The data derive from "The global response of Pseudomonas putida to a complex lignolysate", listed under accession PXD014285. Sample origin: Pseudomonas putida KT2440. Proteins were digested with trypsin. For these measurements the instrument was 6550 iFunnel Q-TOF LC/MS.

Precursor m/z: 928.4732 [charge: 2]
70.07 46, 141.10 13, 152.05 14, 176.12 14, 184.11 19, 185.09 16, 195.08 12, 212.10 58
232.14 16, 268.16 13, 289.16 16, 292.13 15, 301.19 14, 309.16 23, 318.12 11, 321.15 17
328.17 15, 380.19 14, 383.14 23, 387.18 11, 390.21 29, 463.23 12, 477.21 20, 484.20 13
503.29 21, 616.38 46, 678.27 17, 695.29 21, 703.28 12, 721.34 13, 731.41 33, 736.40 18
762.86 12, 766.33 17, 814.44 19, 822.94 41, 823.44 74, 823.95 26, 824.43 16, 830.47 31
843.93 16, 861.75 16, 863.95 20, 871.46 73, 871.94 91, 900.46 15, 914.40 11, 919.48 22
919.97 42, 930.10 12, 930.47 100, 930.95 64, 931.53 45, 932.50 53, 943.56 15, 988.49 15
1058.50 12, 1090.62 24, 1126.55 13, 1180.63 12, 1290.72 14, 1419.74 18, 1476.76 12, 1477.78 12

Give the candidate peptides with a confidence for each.
NPPAGEEAFLVDLITNR
Posterior probability: 0.99

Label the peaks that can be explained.
y(2) at 289.16 | y(3) at 390.21 | y(4) at 503.29 | y(5) at 616.38 | y(6) at 731.41 | y(7) at 830.47 | y(8) at 943.56 | y(9) at 1090.62 | y(11) at 1290.72 | y(12) at 1419.74 | y(13) at 1476.76 | y(15)++ at 822.94 | y(16)++ at 871.46 | b(2) at 212.10 | b(3) at 309.16 | b(4) at 380.19 | b(7) at 695.29 | b(8) at 766.33 | b(2)-NH3 at 195.08 | b(3)-NH3 at 292.13 | b(7)-NH3 at 678.27 | a(2) at 184.11 | precursor-H2O++ at 919.48 | precursor-NH3++ at 919.97 | immonium P at 70.07 | y(15)++ iso1 at 823.44